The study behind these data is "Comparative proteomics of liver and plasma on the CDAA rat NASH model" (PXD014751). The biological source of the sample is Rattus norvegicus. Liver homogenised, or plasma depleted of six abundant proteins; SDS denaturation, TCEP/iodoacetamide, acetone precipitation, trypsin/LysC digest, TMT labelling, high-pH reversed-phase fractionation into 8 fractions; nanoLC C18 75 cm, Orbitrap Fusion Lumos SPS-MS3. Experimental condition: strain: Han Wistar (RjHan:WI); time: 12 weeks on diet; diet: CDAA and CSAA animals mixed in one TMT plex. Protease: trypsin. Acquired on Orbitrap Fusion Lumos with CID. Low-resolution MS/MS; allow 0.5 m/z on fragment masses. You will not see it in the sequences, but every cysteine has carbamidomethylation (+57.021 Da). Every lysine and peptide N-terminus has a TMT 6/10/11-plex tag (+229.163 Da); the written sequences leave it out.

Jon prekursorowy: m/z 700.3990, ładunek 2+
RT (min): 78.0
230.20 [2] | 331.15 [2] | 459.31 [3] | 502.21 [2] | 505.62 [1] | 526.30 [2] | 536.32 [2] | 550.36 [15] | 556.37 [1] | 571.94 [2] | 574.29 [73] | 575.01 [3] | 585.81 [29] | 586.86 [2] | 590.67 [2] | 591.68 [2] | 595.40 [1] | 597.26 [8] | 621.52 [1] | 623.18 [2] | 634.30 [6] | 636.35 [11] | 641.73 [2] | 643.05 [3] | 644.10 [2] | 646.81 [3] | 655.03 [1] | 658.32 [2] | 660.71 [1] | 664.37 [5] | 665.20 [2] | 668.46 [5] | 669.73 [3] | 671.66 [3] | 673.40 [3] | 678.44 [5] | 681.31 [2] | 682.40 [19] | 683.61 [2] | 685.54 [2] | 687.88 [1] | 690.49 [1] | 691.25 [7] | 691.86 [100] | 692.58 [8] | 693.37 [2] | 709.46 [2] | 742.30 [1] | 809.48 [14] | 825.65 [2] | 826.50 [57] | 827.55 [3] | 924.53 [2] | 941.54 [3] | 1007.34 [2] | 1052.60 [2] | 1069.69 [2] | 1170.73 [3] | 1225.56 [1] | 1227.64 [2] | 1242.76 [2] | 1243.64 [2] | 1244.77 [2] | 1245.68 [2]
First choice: TQDPAKAPN
Confidence: 99%
Molecular formula: C55[13C]8H104N14[15N]2O19
Error: -2.7 ppm
Bond coverage: 5 of 8
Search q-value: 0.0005
Protein match: Argininosuccinate synthase (Ass1, P09034)
Protein positions: 210-218
Protein's organism: Rattus norvegicus
Cleavage: one end was not made by the enzyme
Residues the ladder does not order: P4-K6, P8-N9
Ion assignments: 574.29 b3+, 826.50 y6+, 585.81 b7++, 550.36 b6++, 809.48 y6-NH3+, 827.55 y6+ 13C, 941.54 y7+, 459.31 b2+, 1170.73 b7+, 1052.60 y8-NH3+, 230.20 y2+, 1069.69 y8+